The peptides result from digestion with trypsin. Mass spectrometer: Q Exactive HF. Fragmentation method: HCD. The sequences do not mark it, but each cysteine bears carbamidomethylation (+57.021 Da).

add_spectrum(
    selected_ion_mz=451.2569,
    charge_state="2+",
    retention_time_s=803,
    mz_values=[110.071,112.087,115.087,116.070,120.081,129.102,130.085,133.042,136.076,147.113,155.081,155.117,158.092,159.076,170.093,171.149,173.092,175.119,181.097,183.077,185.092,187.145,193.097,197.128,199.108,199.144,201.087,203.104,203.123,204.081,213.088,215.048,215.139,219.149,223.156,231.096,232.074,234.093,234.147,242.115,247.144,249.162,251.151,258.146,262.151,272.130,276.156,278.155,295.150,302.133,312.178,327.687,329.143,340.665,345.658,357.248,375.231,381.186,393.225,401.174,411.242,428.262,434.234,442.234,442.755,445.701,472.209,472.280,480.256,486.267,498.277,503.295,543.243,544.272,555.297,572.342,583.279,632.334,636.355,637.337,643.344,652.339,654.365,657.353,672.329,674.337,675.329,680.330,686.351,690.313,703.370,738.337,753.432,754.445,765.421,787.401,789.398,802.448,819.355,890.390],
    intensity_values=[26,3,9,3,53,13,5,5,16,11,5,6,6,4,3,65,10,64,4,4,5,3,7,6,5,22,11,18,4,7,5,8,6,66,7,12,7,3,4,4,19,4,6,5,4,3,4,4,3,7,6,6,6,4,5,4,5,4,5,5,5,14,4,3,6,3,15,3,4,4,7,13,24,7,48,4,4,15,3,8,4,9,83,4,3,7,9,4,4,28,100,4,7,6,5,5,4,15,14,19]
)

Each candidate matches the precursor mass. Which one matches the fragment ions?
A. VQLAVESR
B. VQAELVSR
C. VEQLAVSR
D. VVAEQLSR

D

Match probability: 99%
Peak identities:
y6	703.370
a2	171.149
y1	175.119
b2	199.144
y5	632.334
y7	802.448
y4	503.295
int. AEQ	329.143
y1-NH3	158.092
y3	375.231
y2	262.151
y4-NH3	486.267
y6-NH3	686.351
immonium R-NH3	112.087
Apparently also in the isolation window: ACTEAEFACHR, charge 3, m/z 451.19; its peaks: b2 232.074, y2 312.178, y3 472.209, y4 543.243, y5 690.313, y6 819.355, y7 890.390